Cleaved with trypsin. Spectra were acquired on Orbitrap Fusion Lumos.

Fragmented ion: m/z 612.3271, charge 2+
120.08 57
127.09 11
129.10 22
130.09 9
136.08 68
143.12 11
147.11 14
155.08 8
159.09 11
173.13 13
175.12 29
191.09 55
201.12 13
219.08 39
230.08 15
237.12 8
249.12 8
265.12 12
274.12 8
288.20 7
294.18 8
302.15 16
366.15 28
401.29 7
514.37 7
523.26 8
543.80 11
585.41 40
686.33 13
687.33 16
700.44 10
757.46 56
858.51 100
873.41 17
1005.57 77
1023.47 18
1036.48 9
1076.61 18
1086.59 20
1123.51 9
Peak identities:
* 175.12 = y1
* 288.20 = y2
* 401.29 = y3
* 514.37 = y4
* 585.41 = y5
* 700.44 = y6
* 757.46 = y7
* 858.51 = y8
* 1005.57 = y9
* 1076.61 = y10
* 219.08 = b2
* 366.15 = b3
* 155.08 = b2-CH4SO
* 302.15 = b3-CH4SO
* 191.09 = a2
* 249.12 = int(FT)
* 120.08 = imm(F)
Likeliest peptide: M[Oxidation]AFTGDALIIR
Probability: 50%
Lower-ranked matches: M[Oxidation]AFTGDALLIR, 50%
The I/L forms fit the peaks equally well.
Neutral mass: 1222.640 Da